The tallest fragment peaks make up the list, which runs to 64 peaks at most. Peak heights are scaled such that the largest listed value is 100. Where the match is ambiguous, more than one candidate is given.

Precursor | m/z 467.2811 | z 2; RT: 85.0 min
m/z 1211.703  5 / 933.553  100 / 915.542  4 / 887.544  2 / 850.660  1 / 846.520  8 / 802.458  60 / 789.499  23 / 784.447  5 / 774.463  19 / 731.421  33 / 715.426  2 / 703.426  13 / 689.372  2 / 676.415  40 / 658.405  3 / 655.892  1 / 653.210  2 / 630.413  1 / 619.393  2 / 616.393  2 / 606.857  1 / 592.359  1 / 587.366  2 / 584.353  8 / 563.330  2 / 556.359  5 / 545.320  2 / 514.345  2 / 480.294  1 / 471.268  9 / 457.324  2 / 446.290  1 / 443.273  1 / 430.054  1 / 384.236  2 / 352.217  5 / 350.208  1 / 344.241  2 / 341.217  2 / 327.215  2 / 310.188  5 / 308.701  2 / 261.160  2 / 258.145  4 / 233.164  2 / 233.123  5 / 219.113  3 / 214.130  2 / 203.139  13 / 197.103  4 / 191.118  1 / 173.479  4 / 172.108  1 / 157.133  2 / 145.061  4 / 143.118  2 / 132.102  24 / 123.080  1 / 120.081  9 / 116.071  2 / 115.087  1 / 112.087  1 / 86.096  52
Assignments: 132.102 -> y1, 203.139 -> y2, 350.208 -> y3, 619.393 -> y5, 676.415 -> y6, 789.499 -> y7, 846.520 -> y8, 145.061 -> b2, 258.145 -> b3, 471.268 -> b5, 584.353 -> b6, 731.421 -> b7, 802.458 -> b8, 784.447 -> b8-18, 443.273 -> a5, 556.359 -> a6, 703.426 -> a7, 774.463 -> a8, 933.553 -> parent, 191.118 -> internal FA-28, 214.130 -> internal GR, 219.113 -> internal FA, 233.164 -> internal LF-28, 261.160 -> internal LF, 327.215 -> internal LGR, 384.236 -> internal GLGR, 86.096 -> immonium L/I, 112.087 -> immonium R-17, 120.081 -> immonium F
What it could be:
#1 SGLGRLFAL: near certain, 99%
PTMs: none
Chemical formula: C43H72N12O11
Monoisotopic mass: 932.5444 Da
Intensity explained: 85%
Backbone bonds with an ion: 8 of 8
Residues whose order the peaks leave open: none

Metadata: Sample origin: Homo sapiens. Sample details: run type: fraction series; strain: SK-N-MC expressing HLA-A*02:01; material: cells; health: Ewing sarcoma; treatment: untreated; extract: HLA class I peptides (bb7.2 immunoprecipitation); fraction: 7. Digestion enzyme: none used. The measurements were made on Orbitrap Fusion.